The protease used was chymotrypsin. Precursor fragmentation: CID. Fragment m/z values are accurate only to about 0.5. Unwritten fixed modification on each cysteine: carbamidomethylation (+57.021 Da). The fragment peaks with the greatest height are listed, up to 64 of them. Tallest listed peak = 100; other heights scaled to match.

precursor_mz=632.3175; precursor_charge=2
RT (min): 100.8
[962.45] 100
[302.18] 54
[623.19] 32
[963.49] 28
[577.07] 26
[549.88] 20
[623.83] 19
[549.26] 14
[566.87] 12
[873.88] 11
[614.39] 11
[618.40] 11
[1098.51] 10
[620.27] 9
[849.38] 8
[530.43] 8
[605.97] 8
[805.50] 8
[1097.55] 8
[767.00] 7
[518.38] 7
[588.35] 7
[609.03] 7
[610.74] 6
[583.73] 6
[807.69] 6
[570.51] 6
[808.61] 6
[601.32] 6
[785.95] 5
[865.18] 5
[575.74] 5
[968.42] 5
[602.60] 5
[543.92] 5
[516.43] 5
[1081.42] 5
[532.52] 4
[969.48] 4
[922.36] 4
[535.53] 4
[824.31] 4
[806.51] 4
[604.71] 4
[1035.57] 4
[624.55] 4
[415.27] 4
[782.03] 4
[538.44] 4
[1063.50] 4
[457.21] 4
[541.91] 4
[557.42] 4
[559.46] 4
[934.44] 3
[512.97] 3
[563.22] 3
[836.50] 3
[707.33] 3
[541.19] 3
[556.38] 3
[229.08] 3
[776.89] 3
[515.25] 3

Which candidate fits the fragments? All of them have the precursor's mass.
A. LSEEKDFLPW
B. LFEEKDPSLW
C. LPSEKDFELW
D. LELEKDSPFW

A (LSEEKDFLPW). b and y ions matched to peaks: 10 for A, 2 for B, 2 for C and 3 for D.

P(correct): 99%
Fragment matches:
- y2 or a3, 302.18
- y3, 415.27
- y9-18^2, 566.87
- precursor-18^2, 623.19
- y6, 805.50
- y6 M+1, 806.51
- b7, 849.38
- b8, 962.45
- b8 M+1, 963.49
- y8, 1063.50